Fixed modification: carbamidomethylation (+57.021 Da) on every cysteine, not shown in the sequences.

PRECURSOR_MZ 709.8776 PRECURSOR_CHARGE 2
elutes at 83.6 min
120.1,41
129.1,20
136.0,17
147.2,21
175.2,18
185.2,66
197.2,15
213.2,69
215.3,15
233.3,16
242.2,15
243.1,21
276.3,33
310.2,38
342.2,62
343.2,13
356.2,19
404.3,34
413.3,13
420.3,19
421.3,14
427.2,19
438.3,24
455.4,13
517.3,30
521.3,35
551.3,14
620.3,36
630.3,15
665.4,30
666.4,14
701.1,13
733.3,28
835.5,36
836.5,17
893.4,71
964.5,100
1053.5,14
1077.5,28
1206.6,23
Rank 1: VLEIACLVTNMR
Posterior probability: 99%
Precursor error: -1.1 ppm
Matched intensity: 55%
Cleavages seen: 9 of 11
Source protein: Uncharacterized protein (SPN3US_0098, G5DEJ1)
Organism: Salmonella phage
Measured neutral mass: 1417.741 Da
Order not fixed by the main ion series: V1-L2, N10-M11
Interpreted peaks:
y1: 175.2
a2: 185.2
b2: 213.2
b3: 342.2
y3: 420.3
a4: 427.2
b4-NH3 or y7-H2O²⁺: 438.3
b4: 455.4
y4: 521.3
y5: 620.3
parent-H2O²⁺: 701.1
y6: 733.3
y7: 893.4
y8: 964.5
y9: 1077.5
y10: 1206.6

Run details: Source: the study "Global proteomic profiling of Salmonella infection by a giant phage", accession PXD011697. The sample under study is from Salmonella phage SPN3US. Experimental condition: material: cells; medium: M9CA medium with glucose. The digesting enzyme was trypsin. The spectra were recorded on Orbitrap Fusion Lumos. Expect fragment mass errors of up to 0.5 m/z.